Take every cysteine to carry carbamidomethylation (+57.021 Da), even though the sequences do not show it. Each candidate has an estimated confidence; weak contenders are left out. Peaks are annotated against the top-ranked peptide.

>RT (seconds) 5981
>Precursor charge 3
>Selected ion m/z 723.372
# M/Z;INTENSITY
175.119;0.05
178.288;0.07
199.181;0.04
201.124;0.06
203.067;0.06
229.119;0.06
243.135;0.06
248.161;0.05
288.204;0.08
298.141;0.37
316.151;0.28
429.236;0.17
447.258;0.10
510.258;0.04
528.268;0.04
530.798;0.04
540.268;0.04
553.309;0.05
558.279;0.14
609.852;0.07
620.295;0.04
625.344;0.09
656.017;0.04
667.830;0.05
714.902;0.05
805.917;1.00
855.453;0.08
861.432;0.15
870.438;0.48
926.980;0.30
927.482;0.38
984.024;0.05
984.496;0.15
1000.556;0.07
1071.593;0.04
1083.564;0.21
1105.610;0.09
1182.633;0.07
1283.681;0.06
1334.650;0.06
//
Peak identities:
175.119,y1
201.124,int SL
203.067,b2
229.119,int VE
243.135,int LE
298.141,b3-H2O
316.151,b3
429.236,b4
528.268,int PTETV
540.268,b5-H2O
558.279,b5
625.344,y5
656.017,y17^3
805.917,y14^2
855.453,y7
861.432,y15-H2O^2
870.438,y15^2
926.980,y16^2
927.482,y16^2+i
984.496,y8
1083.564,y9
1182.633,y10
1283.681,y11
Match: DSLLEPTETVVEMVAELHR
Confidence: 0.99
Modifications: none; Theoretical neutral mass: 2167.0831 Da; Share of listed intensity explained: 81%; Backbone bonds with an ion: 11 of 18; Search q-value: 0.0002; Protein match: Nucleoid-associated protein YejK (yejK, Q8XE68); Species: Escherichia coli; Measured neutral mass: 2167.094 Da

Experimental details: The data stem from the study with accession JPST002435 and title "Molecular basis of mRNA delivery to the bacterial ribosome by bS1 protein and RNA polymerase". Sample: Escherichia coli. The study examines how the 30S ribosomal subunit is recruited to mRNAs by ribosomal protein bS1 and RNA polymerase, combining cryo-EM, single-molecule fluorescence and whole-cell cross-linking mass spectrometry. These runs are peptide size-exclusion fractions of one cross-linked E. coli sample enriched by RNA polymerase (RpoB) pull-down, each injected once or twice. The protein sample was treated with trypsin for digestion. MS instrument: Orbitrap Fusion Lumos | fragmentation: HCD.